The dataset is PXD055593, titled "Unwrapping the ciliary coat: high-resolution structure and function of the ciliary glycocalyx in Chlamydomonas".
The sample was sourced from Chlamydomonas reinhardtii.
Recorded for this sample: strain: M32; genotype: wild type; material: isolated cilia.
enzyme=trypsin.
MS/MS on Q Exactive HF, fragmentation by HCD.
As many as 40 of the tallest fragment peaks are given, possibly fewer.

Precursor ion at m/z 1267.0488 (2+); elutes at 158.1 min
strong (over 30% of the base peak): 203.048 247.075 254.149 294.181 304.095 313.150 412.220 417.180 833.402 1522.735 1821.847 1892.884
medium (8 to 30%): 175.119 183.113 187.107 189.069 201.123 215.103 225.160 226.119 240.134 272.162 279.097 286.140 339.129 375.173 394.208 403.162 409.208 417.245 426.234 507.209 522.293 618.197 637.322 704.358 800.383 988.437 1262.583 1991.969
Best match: IGMDVASSEFYTEDGMYDLDFK (prob. 0.90)
Modifications: none
Formula: C112H161N23O40S2
Error: +4.7 ppm
Explained intensity: 32%
Bonds covered: 7 of 21
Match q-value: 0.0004
Stretches of unproven order: I1-D4, V5-D14, G15-M16, F21-K22
Fragment ions:
294.181  y2
409.208  y3
522.293  y4
637.322  y5
800.383  y6
988.437  y8
417.180  b4
286.140  internal DVA
304.095  internal GMD
403.162  internal GMDV
507.209  internal YDLD
Probable second peptide in the scan: ISAATVVAPSDLFSLNDETGELER (2+, m/z 1267.64): y1 175.119, b2 201.123, b3 272.162, y3 417.245, y6 704.358, y7 833.402, y11 1262.583, y13 1522.735, y16 1821.847, y17 1892.884